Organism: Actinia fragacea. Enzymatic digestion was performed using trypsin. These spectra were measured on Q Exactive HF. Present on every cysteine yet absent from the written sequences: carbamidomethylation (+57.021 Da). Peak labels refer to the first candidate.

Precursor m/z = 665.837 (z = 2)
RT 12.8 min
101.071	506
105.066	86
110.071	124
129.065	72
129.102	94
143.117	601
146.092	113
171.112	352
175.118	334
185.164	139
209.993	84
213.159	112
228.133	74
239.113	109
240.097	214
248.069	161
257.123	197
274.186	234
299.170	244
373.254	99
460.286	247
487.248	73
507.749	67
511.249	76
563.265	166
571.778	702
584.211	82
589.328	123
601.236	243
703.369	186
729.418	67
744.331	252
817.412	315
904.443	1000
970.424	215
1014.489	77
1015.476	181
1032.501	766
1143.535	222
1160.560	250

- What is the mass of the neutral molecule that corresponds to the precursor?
  Computed: 1329.659 Da. Method: (m/z − 1.00728) × 2.

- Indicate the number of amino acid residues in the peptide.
  Residues: 12.

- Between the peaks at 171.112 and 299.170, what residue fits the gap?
  The observed gap, 128.058, agrees with the residue mass of glutamine (Q), 128.059.

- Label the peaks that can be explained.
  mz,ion
175.118,y1 +R
274.186,y2 +V
373.254,y3 +V
460.286,y4 +S
589.328,y5 +E
703.369,y6 +N
817.412,y7 +N
904.443,y8 +S
1032.501,y9 +Q
1160.560,y10 +Q
171.112,b2 +AV
299.170,b3 +Q
1014.489,y9-H2O
1015.476,y9-NH3
507.749,y9-H2O++
1143.535,y10-NH3
571.778,y10-H2O++
143.117,a2
228.133,internal-VQ
257.123,internal-QQ
101.071,immonium Q

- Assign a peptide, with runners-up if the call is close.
  AVQQSNNESVVR
Estimated probability: 99%
Other contenders: n/a

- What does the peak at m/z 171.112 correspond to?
  For m/z 171.112, the assignment is b2: the first 2 residues (AV), charge 1+.

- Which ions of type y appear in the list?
  y1, y2, y3, y4, y5, y6, y7, y8, y9 and y10.